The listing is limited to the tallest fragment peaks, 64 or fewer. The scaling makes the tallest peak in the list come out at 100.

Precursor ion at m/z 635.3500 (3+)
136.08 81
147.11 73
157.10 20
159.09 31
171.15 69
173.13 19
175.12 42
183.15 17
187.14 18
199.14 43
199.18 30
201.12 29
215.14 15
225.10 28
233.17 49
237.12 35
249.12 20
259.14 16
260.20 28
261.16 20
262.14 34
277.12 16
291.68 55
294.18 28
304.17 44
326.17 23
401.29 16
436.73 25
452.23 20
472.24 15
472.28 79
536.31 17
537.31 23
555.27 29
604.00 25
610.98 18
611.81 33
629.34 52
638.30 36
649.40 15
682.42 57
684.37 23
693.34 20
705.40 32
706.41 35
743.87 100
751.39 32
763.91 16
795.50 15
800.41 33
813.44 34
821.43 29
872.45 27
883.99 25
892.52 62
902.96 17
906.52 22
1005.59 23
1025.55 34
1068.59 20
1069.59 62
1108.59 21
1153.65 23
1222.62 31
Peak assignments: 147.11 y1+, 262.14 y2+, 472.28 y4+, 682.42 y6+, 795.50 y7+, 1025.55 y9+, 1153.65 y10+, 883.99 y15++, 225.10 b2+, 452.23 b4+, 638.30 b5+, 751.39 b6+, 555.27 b9++, 1222.62 b10+, 611.81 b10++, 892.52 y8-H2O+, 813.44 b14-NH3++, 629.34 parent-H2O+++, 326.17 internal DLP, 472.24 internal LKDD, 536.31 internal PLPLD, 159.09 imm(W)
Peptide call: HSVQWLKDDLPLPLDK [99%]
Molecular formula: C88H138N22O25 | Calculated monoisotopic mass: 1903.0203 Da | Cleavages seen: 11 of 15 | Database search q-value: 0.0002 | Observed mass: 1903.028 Da | Order not shown by the fragments: V3-Q4, P11-L12, P13-L14
Probably co-isolated: VGFITYNSTVHFYNIK [z=3] - 157.10 b2+, 260.20 y2+, 304.17 b3+, 537.31 y4+, 684.37 y5+, 821.43 y6+, 1108.59 y9+

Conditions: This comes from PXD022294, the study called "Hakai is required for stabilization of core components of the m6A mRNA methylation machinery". Species sampled: Drosophila melanogaster. The sample: strain: S2R+; material: cells; genotype: control knockdown (lacZ dsRNA). Peptides were produced with trypsin as the protease. Mass spectrometer Q Exactive Plus, fragmentation HCD.